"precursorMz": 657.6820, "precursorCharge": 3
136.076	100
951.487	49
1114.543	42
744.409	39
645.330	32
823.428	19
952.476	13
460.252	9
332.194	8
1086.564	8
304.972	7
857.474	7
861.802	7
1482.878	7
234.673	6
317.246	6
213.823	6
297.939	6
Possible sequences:
  (pyro)-QIVDRLDQYIVGQQNAK 90%
PTMs: cyclisation to pyroglutamate on the N-terminus; Theoretical neutral mass: 1970.0221 Da; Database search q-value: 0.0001; Measured neutral mass: 1970.024 Da; Order not fixed by the main ion series: Q1-D7, G12-Q13, N15-K17
Annotation: 136.076 [imm. Y] | 332.194 [y3] | 460.252 [y4] | 645.330 [y6] | 744.409 [y7] | 823.428 [b7] | 857.474 [y8] | 951.487 [b8] | 1114.543 [b9]

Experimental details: Sample source (organism): Bacillus subtilis subsp. subtilis str. 168. Experimental condition: strain: 168. Digest: trypsin. The peptides were measured on Q Exactive.